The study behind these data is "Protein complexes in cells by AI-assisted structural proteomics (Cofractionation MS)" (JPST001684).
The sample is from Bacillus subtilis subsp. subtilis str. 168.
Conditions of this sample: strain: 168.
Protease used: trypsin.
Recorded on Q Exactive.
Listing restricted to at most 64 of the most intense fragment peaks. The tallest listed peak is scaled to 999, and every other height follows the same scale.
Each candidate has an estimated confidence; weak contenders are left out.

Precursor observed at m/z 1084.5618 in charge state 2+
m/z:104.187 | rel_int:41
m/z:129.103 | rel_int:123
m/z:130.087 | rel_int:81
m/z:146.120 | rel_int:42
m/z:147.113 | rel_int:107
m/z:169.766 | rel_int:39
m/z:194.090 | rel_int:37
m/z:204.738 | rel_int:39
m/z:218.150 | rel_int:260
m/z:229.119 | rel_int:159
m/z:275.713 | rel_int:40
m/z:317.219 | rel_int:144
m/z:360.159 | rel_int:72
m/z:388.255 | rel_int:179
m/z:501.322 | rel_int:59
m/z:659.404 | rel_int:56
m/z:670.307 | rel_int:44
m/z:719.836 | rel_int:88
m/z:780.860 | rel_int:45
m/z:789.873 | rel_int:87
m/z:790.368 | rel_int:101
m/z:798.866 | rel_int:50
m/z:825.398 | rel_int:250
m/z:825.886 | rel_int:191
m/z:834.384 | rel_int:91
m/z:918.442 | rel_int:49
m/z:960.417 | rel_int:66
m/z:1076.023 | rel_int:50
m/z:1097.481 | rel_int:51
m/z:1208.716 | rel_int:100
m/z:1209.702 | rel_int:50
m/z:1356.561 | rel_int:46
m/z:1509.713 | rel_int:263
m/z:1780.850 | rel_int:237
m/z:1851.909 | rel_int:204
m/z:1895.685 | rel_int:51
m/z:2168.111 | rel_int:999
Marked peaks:
129.103 y(1)-18
130.087 y(1)-17
147.113 y(1)
218.150 y(2)
229.119 b(2)
317.219 y(3)
360.159 b(3)
388.255 y(4)
659.404 y(7)
670.307 b(11)(2+)
719.836 b(12)(2+)
789.873 b(14)-18(2+)
790.368 b(14)-17(2+)
798.866 b(14)(2+)
825.398 b(15)-18(2+)
825.886 b(15)-17(2+)
834.384 b(15)(2+)
960.417 b(8)
1097.481 b(9)
1208.716 y(12)
1509.713 b(13)
1780.850 b(16)
1851.909 b(17)
2168.111 precursor
Leading candidate: EVMYQTAHHELVASALAVAK - very strong, 99%
Mods: none; Calculated monoisotopic mass: 2167.1096 Da; Precursor mass error: -0.2 ppm; Matched intensity: 87%; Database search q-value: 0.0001; Protein match: Aryl-phospho-beta-D-glucosidase BglA (bglA, P42973); Position in protein: 205-224; Protein's organism: Bacillus subtilis; Observed mass: 2167.109 Da; Stretches of unproven order: E1-V2, Y4-H8, E10-L11